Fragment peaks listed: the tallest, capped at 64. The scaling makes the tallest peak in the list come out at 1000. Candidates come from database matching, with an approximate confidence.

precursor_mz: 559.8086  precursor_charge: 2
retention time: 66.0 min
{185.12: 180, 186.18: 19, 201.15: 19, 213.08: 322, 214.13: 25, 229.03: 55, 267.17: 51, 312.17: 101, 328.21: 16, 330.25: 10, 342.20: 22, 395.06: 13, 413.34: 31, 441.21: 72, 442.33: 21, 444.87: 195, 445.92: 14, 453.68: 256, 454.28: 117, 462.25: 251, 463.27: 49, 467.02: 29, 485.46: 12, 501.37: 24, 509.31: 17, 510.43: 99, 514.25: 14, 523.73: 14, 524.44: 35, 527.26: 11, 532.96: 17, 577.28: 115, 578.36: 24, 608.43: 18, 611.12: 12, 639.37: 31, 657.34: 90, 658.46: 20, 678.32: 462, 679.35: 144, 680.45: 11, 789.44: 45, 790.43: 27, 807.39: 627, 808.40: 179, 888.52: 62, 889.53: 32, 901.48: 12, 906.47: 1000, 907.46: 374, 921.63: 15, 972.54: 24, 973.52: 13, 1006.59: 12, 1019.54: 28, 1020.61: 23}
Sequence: VLVETDPFAK
Confidence: confident
Next best: nothing close
Modified residues: none | Theoretical neutral mass: 1117.6019 Da | Mass error: +0.6 ppm | Backbone bonds with an ion: 8 of 9 | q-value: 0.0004 | Protein match: ATP F0F1 synthase subunit alpha (FEF30_02985, A0ABD4SWP4) | Location: 438-447 | Protein's organism: Mesomycoplasma hyopneumoniae | Order not shown by the fragments: P7-F8
What each peak is:
  185.12 a2
  213.08 b2
  312.17 b3
  413.34 a4
  441.21 b4
  442.33 b4 iso1
  444.87 y8-H2O++
  453.68 y8++
  462.25 y4
  463.27 y4 iso1
  501.37 y9-H2O++
  510.43 y9++
  577.28 y5
  578.36 y5 iso1
  639.37 b6-H2O
  657.34 b6
  658.46 b6 iso1
  678.32 y6
  679.35 y6 iso1
  789.44 y7-H2O
  807.39 y7
  808.40 y7 iso1
  888.52 y8-H2O
  889.53 y8-H2O iso1
  901.48 b8
  906.47 y8
  907.46 y8 iso1
  972.54 b9
  973.52 b9 iso1
  1019.54 y9
  1020.61 y9 iso1

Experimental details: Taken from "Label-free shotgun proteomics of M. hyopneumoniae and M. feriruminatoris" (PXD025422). Organisms in this study: Mesomycoplasma hyopneumoniae 232 and Mycoplasma feriruminatoris. Proteins were cut into peptides with trypsin. Peptides were fragmented with CID and the spectra were recorded on LTQ Orbitrap Velos. The fragment scans are low resolution (about ±0.5 m/z).